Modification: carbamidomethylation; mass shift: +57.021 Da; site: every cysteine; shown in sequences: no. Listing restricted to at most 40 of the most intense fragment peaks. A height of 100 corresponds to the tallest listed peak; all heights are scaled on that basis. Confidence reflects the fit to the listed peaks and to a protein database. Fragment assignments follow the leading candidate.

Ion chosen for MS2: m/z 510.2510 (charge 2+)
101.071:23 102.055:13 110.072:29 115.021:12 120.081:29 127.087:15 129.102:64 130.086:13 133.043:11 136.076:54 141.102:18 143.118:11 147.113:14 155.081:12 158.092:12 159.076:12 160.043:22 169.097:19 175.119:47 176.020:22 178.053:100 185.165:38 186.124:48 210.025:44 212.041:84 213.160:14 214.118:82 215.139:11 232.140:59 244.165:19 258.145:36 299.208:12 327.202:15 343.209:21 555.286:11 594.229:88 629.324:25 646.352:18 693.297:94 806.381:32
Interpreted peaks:
y(1)	175.12
y(2)	232.14
y(5)	594.23
y(6)	693.30
y(7)	806.38
b(3)	214.12
b(4)	327.20
y(1)-NH3	158.09
a(3)	186.12
a(4)	299.21
immonium C(cam)	133.04
Proposed sequence: GGVIVSCDGR, very high
Formula: C40H70N14O15S | Mass error: +0.9 ppm | Bonds covered: 5 of 9 | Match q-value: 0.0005

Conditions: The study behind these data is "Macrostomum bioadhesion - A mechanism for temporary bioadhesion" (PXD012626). The origin of the sample is Macrostomum lignano. Sample conditions: strain: DV1; material: adhesive footprints. The digesting enzyme was trypsin. Mass spectrometer: Q Exactive. Fragmentation method: HCD.